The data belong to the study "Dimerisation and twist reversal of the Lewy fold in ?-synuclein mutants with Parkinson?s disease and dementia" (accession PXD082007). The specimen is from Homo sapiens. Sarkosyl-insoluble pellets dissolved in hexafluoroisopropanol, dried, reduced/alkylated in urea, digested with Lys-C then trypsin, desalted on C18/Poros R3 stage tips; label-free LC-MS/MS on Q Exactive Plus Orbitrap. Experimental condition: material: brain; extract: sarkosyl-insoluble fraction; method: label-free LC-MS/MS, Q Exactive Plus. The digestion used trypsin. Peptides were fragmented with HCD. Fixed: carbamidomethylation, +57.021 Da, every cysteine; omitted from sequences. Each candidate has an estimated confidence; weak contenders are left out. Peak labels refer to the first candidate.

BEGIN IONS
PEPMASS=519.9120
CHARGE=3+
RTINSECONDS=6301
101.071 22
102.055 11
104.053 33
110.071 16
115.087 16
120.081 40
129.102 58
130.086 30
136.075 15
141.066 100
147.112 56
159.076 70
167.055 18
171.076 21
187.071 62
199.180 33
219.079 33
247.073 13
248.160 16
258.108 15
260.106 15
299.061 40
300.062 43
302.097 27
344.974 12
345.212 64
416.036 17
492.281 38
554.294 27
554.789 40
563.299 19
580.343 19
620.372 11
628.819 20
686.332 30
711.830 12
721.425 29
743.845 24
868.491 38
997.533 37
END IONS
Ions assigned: 101.071 (imm Q); 102.055 (imm E); 104.053 (imm M); 120.081 (imm F); 129.102 (y1-H2O); 130.086 (y1-NH3); 147.112 (y1); 159.076 (a2); 187.071 (b2); 219.079 (internal DM-CO); 247.073 (internal DM); 248.160 (y2); 258.108 (internal QE); 260.106 (internal MQ); 302.097 (b3); 345.212 (y3); 492.281 (y4); 554.294 (y9-H2O^2+); 554.789 (y9-NH3^2+); 563.299 (y9^2+); 620.372 (y5); 628.819 (y10^2+); 686.332 (y11^2+); 721.425 (y6); 743.845 (y12^2+); 868.491 (y7); 997.533 (y8)
Candidates, best first:
- ADDMQEFTKFPTK	0.99
Molecular formula: C69H104N16O23S; Mass error: -2.5 ppm; Share of listed intensity explained: 71%; Bonds covered: 12 of 12; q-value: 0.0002; Organism: Homo sapiens; Cleavage: one end was not made by the enzyme